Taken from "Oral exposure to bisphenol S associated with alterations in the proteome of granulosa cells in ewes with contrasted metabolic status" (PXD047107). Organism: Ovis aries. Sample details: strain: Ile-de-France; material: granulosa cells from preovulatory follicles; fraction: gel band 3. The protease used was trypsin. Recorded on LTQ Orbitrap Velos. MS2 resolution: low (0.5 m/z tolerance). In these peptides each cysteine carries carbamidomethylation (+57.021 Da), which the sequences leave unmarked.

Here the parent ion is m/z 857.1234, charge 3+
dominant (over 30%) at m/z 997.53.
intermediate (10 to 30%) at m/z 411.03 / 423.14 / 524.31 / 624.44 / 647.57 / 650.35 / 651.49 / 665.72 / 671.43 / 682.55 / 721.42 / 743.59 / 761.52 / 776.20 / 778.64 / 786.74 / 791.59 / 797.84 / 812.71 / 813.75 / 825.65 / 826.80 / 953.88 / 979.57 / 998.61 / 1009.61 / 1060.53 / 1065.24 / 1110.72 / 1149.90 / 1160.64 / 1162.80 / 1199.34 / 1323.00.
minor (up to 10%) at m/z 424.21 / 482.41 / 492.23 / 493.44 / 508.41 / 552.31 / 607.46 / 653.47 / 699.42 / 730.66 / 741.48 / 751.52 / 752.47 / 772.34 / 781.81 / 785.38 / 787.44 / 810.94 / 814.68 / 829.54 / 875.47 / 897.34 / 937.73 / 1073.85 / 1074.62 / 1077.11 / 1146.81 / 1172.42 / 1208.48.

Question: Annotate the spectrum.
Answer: y4+ at 423.14, y5+ +T at 524.31, y6+ +F at 671.43, y9+ +PND at 997.53, y10+ +L at 1110.72, y11++ +H at 624.44, y18++ at 1009.61, y21++ +SHT at 1172.42, b5+ at 552.31, b7+ +LL at 778.64, b11+ at 1162.80, b12+ +C at 1323.00, b13++ +H at 730.66, y9-H2O+ at 979.57, y9+ isotope at 998.61

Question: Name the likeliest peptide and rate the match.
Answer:
1. LLSHTLLVTLACHLPNDFTPAVH: 99%

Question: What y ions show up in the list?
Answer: y4, y5, y6, y9, y10, y11, y18 and y21.

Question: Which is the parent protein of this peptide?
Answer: Globin domain-containing protein (JEQ12_012143, A0A835ZNR3), residues 101 to 123 (other genes whose proteins hold it: 3).

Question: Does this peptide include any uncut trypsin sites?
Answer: None.

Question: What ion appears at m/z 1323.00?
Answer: For m/z 1323.00, the assignment is b12+: the first 12 residues (LLSHTLLVTLAC), charge 1+.